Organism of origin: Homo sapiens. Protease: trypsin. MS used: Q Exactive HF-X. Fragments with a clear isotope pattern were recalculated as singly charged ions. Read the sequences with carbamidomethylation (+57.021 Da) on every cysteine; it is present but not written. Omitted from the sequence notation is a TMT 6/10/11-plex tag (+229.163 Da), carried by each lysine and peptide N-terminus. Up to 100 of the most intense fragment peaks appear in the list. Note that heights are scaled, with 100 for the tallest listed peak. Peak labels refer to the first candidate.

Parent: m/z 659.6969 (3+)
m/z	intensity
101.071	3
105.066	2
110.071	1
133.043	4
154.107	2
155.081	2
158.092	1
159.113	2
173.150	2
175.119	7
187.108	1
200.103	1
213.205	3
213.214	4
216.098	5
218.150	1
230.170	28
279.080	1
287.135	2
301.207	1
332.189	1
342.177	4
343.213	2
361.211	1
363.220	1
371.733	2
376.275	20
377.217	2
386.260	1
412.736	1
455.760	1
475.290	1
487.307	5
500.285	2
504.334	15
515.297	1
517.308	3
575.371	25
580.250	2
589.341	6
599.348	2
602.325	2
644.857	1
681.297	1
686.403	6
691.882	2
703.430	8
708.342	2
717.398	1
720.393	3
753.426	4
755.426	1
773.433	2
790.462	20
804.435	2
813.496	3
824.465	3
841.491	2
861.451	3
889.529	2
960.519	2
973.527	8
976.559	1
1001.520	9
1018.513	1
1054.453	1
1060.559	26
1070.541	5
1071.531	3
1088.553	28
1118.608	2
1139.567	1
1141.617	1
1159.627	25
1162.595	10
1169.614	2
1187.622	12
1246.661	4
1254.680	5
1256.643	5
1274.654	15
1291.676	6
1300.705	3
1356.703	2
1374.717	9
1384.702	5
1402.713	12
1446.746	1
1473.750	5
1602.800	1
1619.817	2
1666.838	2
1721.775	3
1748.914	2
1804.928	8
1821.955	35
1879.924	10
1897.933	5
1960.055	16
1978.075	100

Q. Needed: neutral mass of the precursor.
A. Neutral mass = 3 × (m/z − 1.00728) = 1976.069 Da.

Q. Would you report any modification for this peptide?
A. No, none.

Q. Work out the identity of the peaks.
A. 376.275: y1, 504.334: y2, 575.371: y3, 703.430: y4, 790.462: y5, 889.529: y6, 976.559: y7, 361.211: b1, 517.308: b2, 841.491: b6, 1001.520: b7, 1088.553: b8, 1187.622: b9, 1274.654: b10, 1402.713: b11, 1473.750: b12, 487.307: y2-NH3, 686.403: y4-NH3, 773.433: y5-NH3, 500.285: b2-NH3, 753.426: b5-NH3, 377.217: b5-NH3++, 824.465: b6-NH3, 412.736: b6-NH3++, 1070.541: b8-H2O, 1071.531: b8-NH3, 1169.614: b9-H2O, 1256.643: b10-H2O, 1384.702: b11-H2O, 813.496: a6, 973.527: a7, 1060.559: a8, 1159.627: a9, 1246.661: a10, 1374.717: a11, 287.135: internal SQA, 101.071: immonium Q, 133.043: immonium C(cam), 230.170: whole tag

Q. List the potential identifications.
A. MRPGVACSVSQAQK - secure, 99%

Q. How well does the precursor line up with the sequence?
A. The calculated m/z comes out at 659.6973, for an error of -0.6 ppm.

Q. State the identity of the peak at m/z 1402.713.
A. The signal at m/z 1402.713 is annotated b11: the first 11 residues (MRPGVACSVSQ), charge 1+.